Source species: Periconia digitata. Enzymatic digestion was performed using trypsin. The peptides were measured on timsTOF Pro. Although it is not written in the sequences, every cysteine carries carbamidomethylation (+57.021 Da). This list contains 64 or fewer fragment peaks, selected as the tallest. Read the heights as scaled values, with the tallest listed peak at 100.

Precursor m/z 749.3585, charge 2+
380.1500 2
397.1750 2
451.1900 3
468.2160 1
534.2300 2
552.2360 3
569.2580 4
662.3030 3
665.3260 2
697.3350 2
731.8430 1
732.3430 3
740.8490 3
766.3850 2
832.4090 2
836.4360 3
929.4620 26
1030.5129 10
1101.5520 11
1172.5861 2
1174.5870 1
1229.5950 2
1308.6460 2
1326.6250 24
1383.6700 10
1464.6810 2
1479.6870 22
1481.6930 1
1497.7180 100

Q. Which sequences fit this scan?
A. NGPGAATPVANGEQSK, probability 99%

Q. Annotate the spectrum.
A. b5-NH3 (380.1500); b5 (397.1750); b6-NH3 (451.1900); b6 (468.2160); b7-NH3 (552.2360); b7 (569.2580); y6 (662.3030); precursor-NH3++ (740.8490); y8 (832.4090); b10 (836.4360); y9 (929.4620); y10 (1030.5129); y11 (1101.5520); y12 (1172.5861); y13 (1229.5950); y14-H2O (1308.6460); y15 (1383.6700); precursor (1497.7180)

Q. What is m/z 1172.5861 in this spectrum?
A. That peak, m/z 1172.5861, is y12: the last 12 residues (AATPVANGEQSK), charge 1+.

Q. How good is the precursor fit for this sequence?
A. Referenced to the computed m/z of 749.3682, the error is -13.0 ppm.

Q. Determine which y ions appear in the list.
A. y6, y8, y9, y10, y11, y12, y13 and y15.